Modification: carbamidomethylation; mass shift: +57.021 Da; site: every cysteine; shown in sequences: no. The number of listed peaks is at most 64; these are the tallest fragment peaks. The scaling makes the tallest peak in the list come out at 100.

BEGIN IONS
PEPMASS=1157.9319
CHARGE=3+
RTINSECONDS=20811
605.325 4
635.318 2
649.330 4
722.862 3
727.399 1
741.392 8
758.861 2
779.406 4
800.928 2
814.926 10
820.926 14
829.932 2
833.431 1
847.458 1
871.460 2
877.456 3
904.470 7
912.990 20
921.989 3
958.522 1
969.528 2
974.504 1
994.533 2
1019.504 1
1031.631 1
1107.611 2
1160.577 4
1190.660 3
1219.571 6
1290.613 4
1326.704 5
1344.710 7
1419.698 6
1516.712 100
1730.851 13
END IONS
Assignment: ALPESHPLLAESVHFLTIPEAAEDALDSTIER (fairly high, 90%)
Chemical formula: C154H243N39O52 | Theoretical neutral mass: 3470.7569 Da | Error: +4.9 ppm | Intensity explained: 78% | Bonds covered: 14 of 31 | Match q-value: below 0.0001
Assigned peaks:
605.325  y5
635.318  b6
741.392  b14²⁺
758.861  y14²⁺
814.926  b15²⁺
833.431  y7
871.460  b16²⁺
904.470  y8
912.990  b17-H2O²⁺
921.989  b17²⁺
958.522  b9
969.528  b18-H2O²⁺
1019.504  y9
1219.571  y11
1290.613  y12
1326.704  b13-H2O
1344.710  b13
1516.712  y14
1730.851  y16

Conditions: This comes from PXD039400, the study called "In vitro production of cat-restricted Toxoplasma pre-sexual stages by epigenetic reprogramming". Species listed for the study: Homo sapiens and Toxoplasma gondii RH. Recorded for this sample: strain: RH AP2XII-1 mAID / AP2XI-2 mAID; material: infected human foreskin fibroblast cells; genotype: AP2XII-1 and AP2XI-2 conditional double knockdown (auxin-inducible degron); treatment: indole-3-acetic acid (AP2 depletion); time: 48 h; medium: DMEM with 10% fetal bovine serum. The digestion used trypsin. Instrument = Q Exactive HF.